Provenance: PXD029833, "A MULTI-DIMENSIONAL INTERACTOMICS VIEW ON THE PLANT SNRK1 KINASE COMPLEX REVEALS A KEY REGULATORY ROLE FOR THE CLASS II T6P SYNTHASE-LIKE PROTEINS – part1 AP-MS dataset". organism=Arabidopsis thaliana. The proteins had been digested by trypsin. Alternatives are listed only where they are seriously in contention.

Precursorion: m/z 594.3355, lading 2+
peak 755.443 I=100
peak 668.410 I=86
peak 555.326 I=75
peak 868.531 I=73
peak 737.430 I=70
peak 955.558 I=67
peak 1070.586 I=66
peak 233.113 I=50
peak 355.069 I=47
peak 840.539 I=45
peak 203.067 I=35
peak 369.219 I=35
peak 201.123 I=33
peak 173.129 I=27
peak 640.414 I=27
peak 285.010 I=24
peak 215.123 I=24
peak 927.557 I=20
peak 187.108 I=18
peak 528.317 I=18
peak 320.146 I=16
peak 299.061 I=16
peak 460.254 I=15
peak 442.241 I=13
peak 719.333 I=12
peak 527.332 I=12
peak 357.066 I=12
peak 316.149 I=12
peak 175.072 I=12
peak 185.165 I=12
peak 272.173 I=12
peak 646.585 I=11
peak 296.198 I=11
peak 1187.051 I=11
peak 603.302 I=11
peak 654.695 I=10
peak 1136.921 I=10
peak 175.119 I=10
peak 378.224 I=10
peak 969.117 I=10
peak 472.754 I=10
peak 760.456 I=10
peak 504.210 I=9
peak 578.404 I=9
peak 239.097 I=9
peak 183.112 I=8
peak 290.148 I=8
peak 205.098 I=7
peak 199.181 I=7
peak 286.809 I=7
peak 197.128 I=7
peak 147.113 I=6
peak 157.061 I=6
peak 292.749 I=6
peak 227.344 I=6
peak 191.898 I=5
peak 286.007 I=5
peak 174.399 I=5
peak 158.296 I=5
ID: RVEGIISLSDV - very strong, 99%
Modified residues: none
Formula: C51H90N14O18
Calculated monoisotopic mass: 1186.6558 Da
Error: +0.6 ppm
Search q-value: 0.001
Stretches of unproven order: R1-G4
Fragment assignments:
755.443 b7
668.410 b6
555.326 b5
868.531 b8
737.430 b7-H2O
955.558 b9
1070.586 b10
233.113 y2
203.067 internal-SD
369.219 b7-H2O++
201.123 internal-IS
173.129 internal-IS-CO
640.414 a6
320.146 y3
442.241 b4
527.332 a5
316.149 internal-LSD
175.072 internal-SD-CO
378.224 b7++
183.112 internal-IS-H2O